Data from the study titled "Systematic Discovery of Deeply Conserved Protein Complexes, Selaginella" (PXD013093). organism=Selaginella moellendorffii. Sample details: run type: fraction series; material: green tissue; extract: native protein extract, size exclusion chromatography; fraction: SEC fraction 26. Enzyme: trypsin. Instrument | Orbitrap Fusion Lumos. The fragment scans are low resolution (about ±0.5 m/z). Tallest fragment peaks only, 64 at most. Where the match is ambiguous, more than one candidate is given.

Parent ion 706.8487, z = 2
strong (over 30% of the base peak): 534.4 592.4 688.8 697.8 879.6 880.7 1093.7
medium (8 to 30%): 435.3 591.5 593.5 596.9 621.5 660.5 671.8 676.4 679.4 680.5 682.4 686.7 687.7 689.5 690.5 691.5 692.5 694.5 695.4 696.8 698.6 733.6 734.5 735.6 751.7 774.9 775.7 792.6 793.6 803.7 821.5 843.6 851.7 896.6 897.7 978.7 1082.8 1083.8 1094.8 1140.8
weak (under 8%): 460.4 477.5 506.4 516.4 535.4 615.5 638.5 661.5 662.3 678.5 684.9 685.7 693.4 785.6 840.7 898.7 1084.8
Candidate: GYVDVSTVDAGTTK [99%]
Modifications: none | Molecular formula: C60H97N15O24 | Mass error: -0.2 ppm | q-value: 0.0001 | Order not shown by the fragments: Y2-V3, A10-K14
Interpreted peaks: 435.3 (b4); 460.4 (y5-NH3); 477.5 (y5); 506.4 (a5); 516.4 (b5-H2O); 534.4 (b5); 535.4 (b5 13C); 592.4 (y6); 593.5 (y6 13C); 621.5 (b6); 678.5 (y13 2+); 691.5 (y7); 692.5 (y7 13C); 694.5 (a7); 697.8 (parent-H2O 2+); 792.6 (y8); 793.6 (y8 13C); 821.5 (b8); 879.6 (y9); 880.7 (y9 13C); 978.7 (y10); 1093.7 (y11); 1094.8 (y11 13C)